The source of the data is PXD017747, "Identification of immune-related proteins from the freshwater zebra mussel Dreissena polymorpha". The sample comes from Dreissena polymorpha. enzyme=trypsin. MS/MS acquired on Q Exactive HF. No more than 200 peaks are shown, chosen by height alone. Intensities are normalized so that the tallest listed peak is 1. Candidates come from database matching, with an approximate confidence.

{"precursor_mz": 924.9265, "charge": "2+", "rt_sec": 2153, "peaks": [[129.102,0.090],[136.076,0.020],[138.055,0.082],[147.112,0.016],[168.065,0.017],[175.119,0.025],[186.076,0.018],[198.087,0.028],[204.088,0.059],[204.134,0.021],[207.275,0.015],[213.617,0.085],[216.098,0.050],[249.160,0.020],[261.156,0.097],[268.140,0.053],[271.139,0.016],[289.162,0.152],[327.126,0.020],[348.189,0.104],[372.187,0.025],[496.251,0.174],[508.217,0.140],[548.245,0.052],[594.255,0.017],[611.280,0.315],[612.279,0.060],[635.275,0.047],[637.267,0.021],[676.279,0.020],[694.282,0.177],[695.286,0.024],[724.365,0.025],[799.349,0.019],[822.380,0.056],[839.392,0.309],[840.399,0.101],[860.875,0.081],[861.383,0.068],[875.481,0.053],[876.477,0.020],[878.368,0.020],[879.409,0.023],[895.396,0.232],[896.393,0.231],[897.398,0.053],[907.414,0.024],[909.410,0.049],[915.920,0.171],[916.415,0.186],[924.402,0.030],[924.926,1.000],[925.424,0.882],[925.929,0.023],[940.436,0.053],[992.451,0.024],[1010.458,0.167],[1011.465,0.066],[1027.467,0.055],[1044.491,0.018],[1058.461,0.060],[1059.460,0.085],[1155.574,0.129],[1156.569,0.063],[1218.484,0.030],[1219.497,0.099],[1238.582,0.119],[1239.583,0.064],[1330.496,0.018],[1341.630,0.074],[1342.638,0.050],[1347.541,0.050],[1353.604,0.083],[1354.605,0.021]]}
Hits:
* (pyro)-QRLDDLDTSKGEC(cam)SGGK, probability 99%
Chemical formula: C73H121N23O31S
Calculated mass: 1847.8320 Da
Matched intensity: 72%
Cleavages seen: 14 of 16
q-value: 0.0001
Protein's organism: Dreissena polymorpha
Residues whose order the peaks leave open: Q1-R2, L3-D4
Ion assignments:
y1 +K 147.112
y2 +G 204.134
y3 +G 261.156
y4 +S 348.189
y5 +C(cam) 508.217
y6 +E 637.267
y7 +G 694.282
y8 +K 822.380
y9 +S 909.410
y10 +T 1010.458
y12 +LD 1238.582
y13 +D 1353.604
b2 +(pyro)-QR 268.140
b4 +LD 496.251
b5 +D 611.280
b6 +L 724.365
b7 +D 839.392
b8 +T 940.436
b9 +S 1027.467
b10 +K 1155.574
b12 +GE 1341.630
y1-18 129.102
y7-18 676.279
y10-18 992.451
b5-17 594.255
parent-18^2 915.920
parent^2 924.926
b5 isotope 612.279
y7 isotope 695.286
b7 isotope 840.399
parent-18^2 isotope 916.415
parent^2 isotope 925.424
parent^2 2nd isotope 925.929
y10 isotope 1011.465
b10 isotope 1156.569
y12 isotope 1239.583
b12 isotope 1342.638
y13 isotope 1354.605